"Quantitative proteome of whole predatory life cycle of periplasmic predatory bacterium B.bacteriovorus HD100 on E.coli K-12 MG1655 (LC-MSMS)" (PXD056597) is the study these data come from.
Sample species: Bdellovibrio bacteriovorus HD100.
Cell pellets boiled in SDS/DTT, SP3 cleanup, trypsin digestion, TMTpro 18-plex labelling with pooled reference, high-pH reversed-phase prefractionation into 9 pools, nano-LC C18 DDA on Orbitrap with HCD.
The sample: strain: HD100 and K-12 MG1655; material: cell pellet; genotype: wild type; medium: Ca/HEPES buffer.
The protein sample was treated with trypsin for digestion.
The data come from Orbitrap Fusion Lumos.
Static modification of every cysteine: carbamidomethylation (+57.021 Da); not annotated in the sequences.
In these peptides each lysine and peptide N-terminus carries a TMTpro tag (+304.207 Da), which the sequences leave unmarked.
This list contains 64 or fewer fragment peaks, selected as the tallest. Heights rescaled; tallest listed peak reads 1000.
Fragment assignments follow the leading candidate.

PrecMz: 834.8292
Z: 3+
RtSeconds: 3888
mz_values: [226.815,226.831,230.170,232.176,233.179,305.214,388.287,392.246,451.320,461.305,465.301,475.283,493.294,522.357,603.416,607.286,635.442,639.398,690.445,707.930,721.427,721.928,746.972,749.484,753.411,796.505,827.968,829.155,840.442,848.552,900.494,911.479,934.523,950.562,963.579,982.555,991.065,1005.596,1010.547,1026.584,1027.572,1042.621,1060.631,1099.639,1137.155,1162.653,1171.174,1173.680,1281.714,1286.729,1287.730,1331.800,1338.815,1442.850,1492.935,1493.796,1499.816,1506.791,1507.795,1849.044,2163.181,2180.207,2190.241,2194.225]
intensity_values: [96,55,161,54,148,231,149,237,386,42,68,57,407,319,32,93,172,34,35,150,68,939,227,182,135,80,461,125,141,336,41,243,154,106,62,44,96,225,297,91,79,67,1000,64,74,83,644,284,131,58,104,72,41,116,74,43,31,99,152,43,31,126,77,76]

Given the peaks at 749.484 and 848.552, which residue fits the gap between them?
Gap 99.068: valine (V), residue mass 99.068.

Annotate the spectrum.
305.21 -> intact tag | 392.25 -> b1 | 451.32 -> y1 | 465.30 -> a2 | 475.28 -> b2-H2O | 493.29 -> b2 | 522.36 -> y2 | 603.42 -> int(AVK) | 635.44 -> y3 | 690.45 -> int(SAVK) | 721.93 -> b8++ | 746.97 -> y8++ | 749.48 -> y4 | 753.41 -> b4 | 796.51 -> y9++ | 827.97 -> b10++ | 829.16 -> prec-NH3+++ | 840.44 -> b5 | 848.55 -> y5 | 911.48 -> b6 | 934.52 -> b12++ | 950.56 -> int(PYSAVK) | 963.58 -> y6 | 982.56 -> b13-NH3++ | 991.07 -> b13++ | 1005.60 -> y13++ | 1010.55 -> b7 | 1026.58 -> b14++ | 1042.62 -> y7-H2O | 1060.63 -> y7 | 1442.85 -> b8 | 1492.94 -> y8

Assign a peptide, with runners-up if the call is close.
- STPYSAVKPDVNLAK	high

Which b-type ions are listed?
b1, b2, b4, b5, b6, b7, b8, b10, b12, b13 and b14.

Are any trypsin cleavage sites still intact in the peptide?
Missed sites: 0.

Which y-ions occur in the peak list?
y1, y2, y3, y4, y5, y6, y7, y8, y9 and y13.

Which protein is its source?
Isoleucine--tRNA ligase (ileS, Q6MKX0), residues 8 to 22.